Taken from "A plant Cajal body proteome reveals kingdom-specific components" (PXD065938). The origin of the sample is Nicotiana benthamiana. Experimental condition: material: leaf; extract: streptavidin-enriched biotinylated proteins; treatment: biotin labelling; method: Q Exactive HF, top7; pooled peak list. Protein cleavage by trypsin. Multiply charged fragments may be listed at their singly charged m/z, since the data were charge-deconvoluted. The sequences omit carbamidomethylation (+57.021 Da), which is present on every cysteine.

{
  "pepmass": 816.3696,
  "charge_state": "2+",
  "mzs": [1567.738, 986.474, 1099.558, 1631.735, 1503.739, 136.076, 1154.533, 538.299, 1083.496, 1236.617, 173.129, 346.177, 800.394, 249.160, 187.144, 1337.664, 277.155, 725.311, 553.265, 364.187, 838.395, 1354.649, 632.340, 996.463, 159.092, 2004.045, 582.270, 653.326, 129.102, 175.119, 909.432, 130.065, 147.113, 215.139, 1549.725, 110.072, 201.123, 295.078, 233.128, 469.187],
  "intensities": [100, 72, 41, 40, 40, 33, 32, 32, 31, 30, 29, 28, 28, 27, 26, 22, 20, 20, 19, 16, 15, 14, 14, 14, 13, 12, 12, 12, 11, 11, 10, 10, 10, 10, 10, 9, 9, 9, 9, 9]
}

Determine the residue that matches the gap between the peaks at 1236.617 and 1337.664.
Difference 101.047, in line with threonine (T) (residue mass 101.048).

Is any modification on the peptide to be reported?
Yes, this peptide has oxidation on M1 and oxidation on M2.

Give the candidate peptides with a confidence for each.
M[Oxidation]M[Oxidation]THLWFDLYSR
P(correct): 0.99

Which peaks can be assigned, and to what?
y1: 175.119
y4: 538.299
y5: 653.326
y6: 800.394
y7: 986.474
y8: 1099.558
y9: 1236.617
y10: 1337.664
b2: 295.078
b4-CH4SO: 469.187
b5-CH4SO: 582.270
precursor: 1631.735
int LYS-H2O: 346.177
int LYS: 364.187
Imm-H: 110.072
Imm-Y: 136.076
Imm-W: 159.092

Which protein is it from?
Poly(U)-specific endoribonuclease-B (LOC104225777, A0A1U7WBC2, Nicotiana sylvestris), residues 283 to 294; it is shared, with other genes numbering 2.

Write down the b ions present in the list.
b2.

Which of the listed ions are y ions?
y1, y4, y5, y6, y7, y8, y9 and y10.

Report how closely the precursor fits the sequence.
With a calculated m/z of 816.3709, the error comes to -1.6 ppm.